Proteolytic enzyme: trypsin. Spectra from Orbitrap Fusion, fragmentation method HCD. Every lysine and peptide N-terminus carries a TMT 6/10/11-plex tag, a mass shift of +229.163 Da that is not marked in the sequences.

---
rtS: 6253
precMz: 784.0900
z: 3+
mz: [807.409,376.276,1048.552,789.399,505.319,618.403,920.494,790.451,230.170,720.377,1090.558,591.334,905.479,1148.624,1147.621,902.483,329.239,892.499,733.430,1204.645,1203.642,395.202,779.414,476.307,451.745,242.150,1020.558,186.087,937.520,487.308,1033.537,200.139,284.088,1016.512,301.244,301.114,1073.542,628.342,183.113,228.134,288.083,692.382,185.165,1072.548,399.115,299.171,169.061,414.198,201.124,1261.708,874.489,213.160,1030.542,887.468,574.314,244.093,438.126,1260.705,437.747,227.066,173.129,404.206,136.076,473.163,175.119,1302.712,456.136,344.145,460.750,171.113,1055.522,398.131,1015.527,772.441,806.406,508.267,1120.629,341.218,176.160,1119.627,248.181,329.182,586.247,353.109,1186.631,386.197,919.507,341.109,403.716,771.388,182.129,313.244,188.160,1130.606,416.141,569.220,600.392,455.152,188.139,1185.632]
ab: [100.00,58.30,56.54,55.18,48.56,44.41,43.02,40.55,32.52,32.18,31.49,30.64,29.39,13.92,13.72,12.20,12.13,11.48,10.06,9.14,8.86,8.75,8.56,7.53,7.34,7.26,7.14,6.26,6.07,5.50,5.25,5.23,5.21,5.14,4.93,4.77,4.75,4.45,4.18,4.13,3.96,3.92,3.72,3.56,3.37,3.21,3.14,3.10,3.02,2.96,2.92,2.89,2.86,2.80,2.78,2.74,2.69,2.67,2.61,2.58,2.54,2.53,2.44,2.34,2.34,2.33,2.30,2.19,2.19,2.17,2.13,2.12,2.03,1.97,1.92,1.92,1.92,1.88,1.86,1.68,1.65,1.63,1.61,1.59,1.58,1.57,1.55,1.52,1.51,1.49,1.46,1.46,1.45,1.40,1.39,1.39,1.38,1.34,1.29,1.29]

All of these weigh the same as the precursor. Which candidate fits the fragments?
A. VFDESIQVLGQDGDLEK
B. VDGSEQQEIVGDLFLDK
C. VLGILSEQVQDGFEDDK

Choice A, VFDESIQVLGQDGDLEK. Matches (b and y ions) = 19 for A, 2 for B and 2 for C.

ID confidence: 99%
Peak assignments:
mz,ion
171.11,internal LG
173.13,internal SI-CO
183.11,internal SI-H2O
185.17,internal VL-CO
186.09,internal GQ
200.14,internal QV-CO
201.12,internal SI
213.16,internal VL
228.13,internal QV
230.17,tag ion
242.15,internal IQ
244.09,internal QD
288.08,internal DGD
299.17,internal LGQ
301.11,internal GQD
301.24,a1
329.18,internal SIQ
329.24,b1
341.22,internal IQV
376.28,y1
414.20,internal LGQD
416.14,internal QDGD
476.31,b2
487.31,y2-H2O
505.32,y2
508.27,y7-H2O++
591.33,b3
600.39,y3-H2O
618.40,y3
692.38,a4
720.38,b4
733.43,y4
779.41,a5
789.40,b5-H2O
790.45,y5
807.41,b5
887.47,y6-H2O
892.50,a6
902.48,b6-H2O
905.48,y6
920.49,b6
1015.53,y7-H2O
1016.51,y7-NH3
1020.56,a7
1030.54,b7-H2O
1033.54,y7
1048.55,b7
1072.55,y8-H2O
1073.54,y8-NH3
1090.56,y8
1119.63,a8
1120.63,a8 iso1
1147.62,b8
1148.62,b8 iso1
1185.63,y9-H2O
1186.63,y9-H2O iso1
1203.64,y9
1204.65,y9 iso1
1260.71,b9
1261.71,b9 iso1
1302.71,y10